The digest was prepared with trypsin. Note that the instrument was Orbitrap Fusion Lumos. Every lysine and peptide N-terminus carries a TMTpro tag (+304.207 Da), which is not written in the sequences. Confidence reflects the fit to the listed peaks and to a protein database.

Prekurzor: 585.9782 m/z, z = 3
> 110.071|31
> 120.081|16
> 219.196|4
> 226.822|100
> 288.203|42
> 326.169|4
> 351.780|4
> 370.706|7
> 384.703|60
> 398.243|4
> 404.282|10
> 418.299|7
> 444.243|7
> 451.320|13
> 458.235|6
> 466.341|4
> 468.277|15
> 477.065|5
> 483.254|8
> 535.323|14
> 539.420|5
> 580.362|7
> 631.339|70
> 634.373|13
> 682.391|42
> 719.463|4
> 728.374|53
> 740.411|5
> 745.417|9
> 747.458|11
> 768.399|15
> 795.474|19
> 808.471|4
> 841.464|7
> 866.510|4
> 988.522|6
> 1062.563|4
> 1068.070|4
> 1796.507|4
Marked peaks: 110.071 imm(H), 120.081 imm(F), 288.203 y2, 326.169 int(PDL), 384.703 b3(2+), 458.235 b4(2+), 468.277 b1, 483.254 y4-17, 631.339 b2, 728.374 y6, 740.411 a3, 768.399 b3, 841.464 y7, 988.522 y8
Interpretation: YYHFIPMPDLR - confident
Modified residues: only the fixed ones
Elemental formula: C78[13C]7H123N17[15N]2O19S
Calculated mass: 1754.9139 Da
Intensity explained: 52%
Backbone bonds with an ion: 6 of 10
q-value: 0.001
Order not shown by the fragments: P6-D9, L10-R11